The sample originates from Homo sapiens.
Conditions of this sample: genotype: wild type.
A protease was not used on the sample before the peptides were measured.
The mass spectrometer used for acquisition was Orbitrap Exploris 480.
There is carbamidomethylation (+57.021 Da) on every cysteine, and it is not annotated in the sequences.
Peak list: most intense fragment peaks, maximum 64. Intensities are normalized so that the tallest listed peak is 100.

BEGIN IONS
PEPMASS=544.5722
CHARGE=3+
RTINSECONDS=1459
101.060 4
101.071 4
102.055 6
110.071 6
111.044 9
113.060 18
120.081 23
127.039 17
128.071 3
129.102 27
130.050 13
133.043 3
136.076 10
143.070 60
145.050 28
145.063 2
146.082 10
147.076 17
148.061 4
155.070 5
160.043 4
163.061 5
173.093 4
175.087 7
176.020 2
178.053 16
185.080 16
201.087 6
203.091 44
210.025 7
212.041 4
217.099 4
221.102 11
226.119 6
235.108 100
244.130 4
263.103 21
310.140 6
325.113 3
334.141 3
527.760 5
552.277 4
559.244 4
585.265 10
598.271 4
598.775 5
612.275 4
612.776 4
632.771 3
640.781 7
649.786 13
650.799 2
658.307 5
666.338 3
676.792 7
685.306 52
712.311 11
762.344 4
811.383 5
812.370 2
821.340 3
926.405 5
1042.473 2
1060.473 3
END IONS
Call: DFAEDKDVCKNYQ - confident, 99%
Modifications: only the fixed ones
Molecular formula: C69H102N18O26S
Theoretical neutral mass: 1630.6933 Da
Mass error: +0.9 ppm
Intensity explained: 48%
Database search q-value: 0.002
Residues whose order the peaks leave open: D1-F2, K10-N11
Labelled peaks: a2 at 235.108; y11++ at 685.306; imm. F at 120.081; b2 at 263.103; y1 at 147.076; y10++ at 649.786; y1-NH3 at 130.050; y5 at 712.311; imm. Y at 136.076; y9++ at 585.265; y10-H2O++ at 640.781; y11-NH3++ at 676.792; imm. E at 102.055; y2 at 310.140; int AE at 201.087; y7 at 926.405; y6 at 811.383; y8++ at 527.760; int AE-CO at 173.093; imm. Q at 101.071; int DK at 244.130; y4 at 552.277; b7 at 821.340; imm. C(cam) at 133.043; b3 at 334.141